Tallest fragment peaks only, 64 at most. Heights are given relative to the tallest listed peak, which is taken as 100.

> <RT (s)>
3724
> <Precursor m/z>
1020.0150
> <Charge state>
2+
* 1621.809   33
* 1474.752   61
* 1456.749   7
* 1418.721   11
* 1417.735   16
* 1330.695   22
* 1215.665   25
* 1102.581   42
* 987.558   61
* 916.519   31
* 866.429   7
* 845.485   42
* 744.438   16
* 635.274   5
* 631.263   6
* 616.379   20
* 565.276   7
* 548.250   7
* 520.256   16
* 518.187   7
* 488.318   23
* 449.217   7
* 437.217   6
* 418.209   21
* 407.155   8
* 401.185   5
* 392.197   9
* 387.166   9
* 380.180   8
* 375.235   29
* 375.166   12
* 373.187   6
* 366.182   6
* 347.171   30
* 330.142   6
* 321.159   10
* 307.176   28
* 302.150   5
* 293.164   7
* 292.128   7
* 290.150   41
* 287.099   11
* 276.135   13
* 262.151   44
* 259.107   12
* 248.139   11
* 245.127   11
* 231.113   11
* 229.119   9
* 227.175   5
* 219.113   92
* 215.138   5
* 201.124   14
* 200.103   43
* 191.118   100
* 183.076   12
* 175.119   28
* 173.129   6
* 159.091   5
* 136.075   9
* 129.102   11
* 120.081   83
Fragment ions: 175.12 [y1 +R]; 262.15 [y2 +S]; 375.24 [y3 +L]; 488.32 [y4 +L]; 616.38 [y5 +Q]; 744.44 [y6 +Q]; 845.49 [y7 +T]; 916.52 [y8 +A]; 987.56 [y9 +A]; 1102.58 [y10 +D]; 1215.67 [y11 +L]; 1330.70 [y12 +D]; 1417.74 [y13 +S]; 1474.75 [y14 +G]; 1621.81 [y15 +F]; 219.11 [b2 +AF]; 290.15 [b3 +A]; 418.21 [b4 +Q]; 565.28 [b5 +F]; 245.13 [y2-NH3]; 1456.75 [y14-H2O]; 866.43 [y16-H2O++]; 401.19 [b4-NH3]; 548.25 [b5-NH3]; 191.12 [a2]; 173.13 [LS-CO internal]; 200.10 [AQ internal]; 201.12 [LS internal]; 227.18 [LL internal]; 229.12 [DL internal]; 248.14 [QF-CO internal]; 276.14 [QF internal]; 292.13 [FGS internal]; 347.17 [FAQ internal]; 407.16 [FGSD internal]; 120.08 [imm. F]
Call: AFAQFGSDLDAATQQLLSR
Match confidence: 0.99
Modifications: none
Chemical formula: C89H139N25O30
Mass error: +1.7 ppm
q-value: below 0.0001
Protein: ATP synthase F(1) complex subunit alpha, mitochondrial (Atp5f1a, Q03265)
Protein's organism: Mus musculus
Precursor neutral mass: 2038.015 Da
Termini: one end was not made by the enzyme
Residues whose order the peaks leave open: A1-F2

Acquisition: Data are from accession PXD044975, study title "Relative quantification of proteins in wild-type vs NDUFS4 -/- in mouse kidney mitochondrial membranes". Sampled organism(s): Mus musculus. The sample was digested using trypsin. How were the spectra acquired? On Q Exactive HF, using HCD.